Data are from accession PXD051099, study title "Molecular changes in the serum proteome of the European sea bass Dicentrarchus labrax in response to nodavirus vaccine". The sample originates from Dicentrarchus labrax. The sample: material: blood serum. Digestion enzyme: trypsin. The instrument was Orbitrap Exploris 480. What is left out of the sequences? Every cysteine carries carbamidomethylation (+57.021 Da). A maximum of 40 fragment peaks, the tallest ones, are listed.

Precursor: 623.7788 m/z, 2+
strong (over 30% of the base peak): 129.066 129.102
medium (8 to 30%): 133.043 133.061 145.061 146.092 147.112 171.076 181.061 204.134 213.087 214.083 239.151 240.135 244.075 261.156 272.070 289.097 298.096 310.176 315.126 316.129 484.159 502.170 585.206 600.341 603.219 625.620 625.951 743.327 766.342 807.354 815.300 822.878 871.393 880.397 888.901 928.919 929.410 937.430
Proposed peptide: HCFSDGPIEGK
Confidence in the match: good
Calculated monoisotopic mass: 1245.5448 Da
Explained intensity: 22%
Backbone bonds with an ion: 4 of 10
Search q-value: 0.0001
Taxon: Dicentrarchus labrax
Order taken from the database: H1-C2, F3-D5, G6-E9
Peaks accounted for:
147.112,y1
204.134,y2
600.341,y6
298.096,b2
129.102,y1-H2O
133.043,immonium C(cam)